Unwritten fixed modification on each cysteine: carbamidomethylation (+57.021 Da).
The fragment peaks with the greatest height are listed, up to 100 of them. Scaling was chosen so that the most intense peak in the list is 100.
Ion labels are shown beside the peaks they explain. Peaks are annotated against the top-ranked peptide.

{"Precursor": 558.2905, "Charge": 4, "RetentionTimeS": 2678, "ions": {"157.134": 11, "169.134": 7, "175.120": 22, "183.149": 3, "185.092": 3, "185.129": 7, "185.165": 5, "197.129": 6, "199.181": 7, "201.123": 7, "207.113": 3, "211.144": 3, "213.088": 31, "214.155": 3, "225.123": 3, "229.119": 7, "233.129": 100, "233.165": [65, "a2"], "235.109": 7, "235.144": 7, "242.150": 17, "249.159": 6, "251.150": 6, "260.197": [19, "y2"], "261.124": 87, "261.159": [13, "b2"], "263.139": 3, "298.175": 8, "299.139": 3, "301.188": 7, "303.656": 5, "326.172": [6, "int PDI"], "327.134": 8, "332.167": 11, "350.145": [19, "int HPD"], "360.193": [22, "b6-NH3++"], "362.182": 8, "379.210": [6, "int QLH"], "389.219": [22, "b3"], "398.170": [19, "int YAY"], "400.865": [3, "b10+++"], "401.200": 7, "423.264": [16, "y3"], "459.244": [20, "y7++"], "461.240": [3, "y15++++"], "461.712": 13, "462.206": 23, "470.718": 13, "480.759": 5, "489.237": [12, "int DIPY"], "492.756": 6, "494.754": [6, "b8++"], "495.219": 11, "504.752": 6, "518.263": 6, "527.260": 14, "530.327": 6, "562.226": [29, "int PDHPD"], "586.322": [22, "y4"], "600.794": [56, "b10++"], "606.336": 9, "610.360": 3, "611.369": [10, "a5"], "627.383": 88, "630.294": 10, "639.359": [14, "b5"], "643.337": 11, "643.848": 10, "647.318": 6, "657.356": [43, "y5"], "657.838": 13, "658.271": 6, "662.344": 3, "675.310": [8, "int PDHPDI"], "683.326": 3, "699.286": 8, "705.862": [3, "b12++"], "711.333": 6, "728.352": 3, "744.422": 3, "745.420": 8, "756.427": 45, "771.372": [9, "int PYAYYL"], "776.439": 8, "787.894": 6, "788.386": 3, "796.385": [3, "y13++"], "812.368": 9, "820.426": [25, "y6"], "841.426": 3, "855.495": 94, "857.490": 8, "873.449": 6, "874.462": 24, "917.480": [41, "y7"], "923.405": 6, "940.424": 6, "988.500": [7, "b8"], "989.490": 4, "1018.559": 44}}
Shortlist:
- FIQLHPDHPDIPYAYYLK | 0.99
Molecular formula: C109H152N24O27 | Error: +3.1 ppm | Matched intensity: 35% | Bond coverage: 11 of 17 | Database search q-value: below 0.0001 | Observed mass: 2229.133 Da

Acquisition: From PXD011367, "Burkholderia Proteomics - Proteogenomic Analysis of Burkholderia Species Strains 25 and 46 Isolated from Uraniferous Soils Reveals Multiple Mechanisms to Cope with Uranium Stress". Species sampled: Burkholderia sp. H5.7(2011). Conditions of this sample: strain: SRS-46; genome: SAMN08567954; material: cells; treatment: untreated (no uranium); dose: 0 µM uranium; time: 1 day; medium: 4 M medium with 0.04% yeast extract. Protein digestion was performed with trypsin. Spectra from Q Exactive.